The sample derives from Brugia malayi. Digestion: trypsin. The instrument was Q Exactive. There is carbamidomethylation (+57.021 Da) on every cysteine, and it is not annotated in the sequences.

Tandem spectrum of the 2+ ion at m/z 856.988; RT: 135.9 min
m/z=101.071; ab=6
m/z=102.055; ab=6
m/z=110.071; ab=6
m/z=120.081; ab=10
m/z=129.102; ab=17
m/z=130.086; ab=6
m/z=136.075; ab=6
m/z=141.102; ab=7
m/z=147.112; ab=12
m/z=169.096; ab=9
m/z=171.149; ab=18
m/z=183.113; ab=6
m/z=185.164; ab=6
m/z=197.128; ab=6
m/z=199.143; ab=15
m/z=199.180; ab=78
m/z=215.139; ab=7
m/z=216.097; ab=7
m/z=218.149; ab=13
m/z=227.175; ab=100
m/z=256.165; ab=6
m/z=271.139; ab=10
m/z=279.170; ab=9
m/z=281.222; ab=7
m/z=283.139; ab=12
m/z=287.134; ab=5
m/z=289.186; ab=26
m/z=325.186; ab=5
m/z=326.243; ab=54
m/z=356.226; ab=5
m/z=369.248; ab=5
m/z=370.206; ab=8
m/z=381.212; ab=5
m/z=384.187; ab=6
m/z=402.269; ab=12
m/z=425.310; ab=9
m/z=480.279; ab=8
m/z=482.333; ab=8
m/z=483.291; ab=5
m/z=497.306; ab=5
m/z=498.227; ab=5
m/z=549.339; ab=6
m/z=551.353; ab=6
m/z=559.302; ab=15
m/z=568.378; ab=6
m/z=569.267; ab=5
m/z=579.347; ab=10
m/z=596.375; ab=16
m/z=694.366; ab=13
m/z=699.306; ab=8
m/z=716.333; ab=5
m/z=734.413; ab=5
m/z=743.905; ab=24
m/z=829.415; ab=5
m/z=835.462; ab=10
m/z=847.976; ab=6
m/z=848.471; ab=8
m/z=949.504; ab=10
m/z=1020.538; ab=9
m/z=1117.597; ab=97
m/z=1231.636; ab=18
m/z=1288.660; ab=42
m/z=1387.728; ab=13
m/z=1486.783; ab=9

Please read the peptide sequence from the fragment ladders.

Neutral precursor mass: 1711.961 Da, from m/z 856.988 at charge 2+.

Reading the y ions from the C-terminus, with water plus a proton (19.018) as the start:
y1 147.112: +128.094 = K
y2 218.149: +71.037 = A
y3 289.186: +71.037 = A
y4 402.269: +113.083 = L/I
y5 549.339: +147.070 = F
y7 734.413: +185.074 = a gap that fits A + N, or G + Q (order open)
y8 835.462: +101.049 = T
y9 949.504: +114.042 = N
y10 1020.538: +71.034 = A
y11 1117.597: +97.059 = P
y12 1231.636: +114.039 = N
y13 1288.660: +57.024 = G
y14 1387.728: +99.068 = V
y15 1486.783: +99.055 = V
From the final y ion to the full peptide (MH+): 226.19 = maybe L/I + L/I

b series, reading in from the N-terminus, initial value a proton (1.007):
b2 227.175: +226.168 = maybe L/I + L/I
b3 326.243: +99.068 = V
b4 425.310: +99.067 = V
b5 482.333: +57.023 = G
b6 596.375: +114.042 = N

The steps fix [226.168]VVGNPANT[185.074]FLAAK, where a mass stands for residues that they leave open. Leu and Ile weigh the same, so both are written L.

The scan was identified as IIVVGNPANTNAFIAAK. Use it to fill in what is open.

Gap 226.168 -> II (226.168)
Gap 185.074 -> NA (185.080)
Total: 1711.962 Da calculated, 1711.961 Da from the precursor.

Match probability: 0.99
Fragment ions: 147.112 is y1, 218.149 is y2, 289.186 is y3, 402.269 is y4, 549.339 is y5, 734.413 is y7, 835.462 is y8, 949.504 is y9, 1020.538 is y10, 1117.597 is y11, 559.302 is y11++, 1231.636 is y12, 1288.660 is y13, 1387.728 is y14, 694.366 is y14++, 1486.783 is y15, 743.905 is y15++, 227.175 is b2, 326.243 is b3, 425.310 is b4, 482.333 is b5, 596.375 is b6, 129.102 is y1-H2O, 130.086 is y1-NH3, 579.347 is b6-NH3, 199.180 is a2, 568.378 is a6, 847.976 is precursor-H2O++, 848.471 is precursor-NH3++, 141.102 is internal PA-CO, 169.096 is internal PA, 171.149 is internal VV-CO, 199.143 is internal VV, 216.097 is internal NT, 256.165 is internal VVG, 271.139 is internal VGN, 283.139 is internal NPA, 287.134 is internal ANT, 369.248 is internal IVVG, 370.206 is internal VVGN, 384.187 is internal PANT, 498.227 is internal PANTN, 569.267 is internal PANTNA, 120.081 is F immonium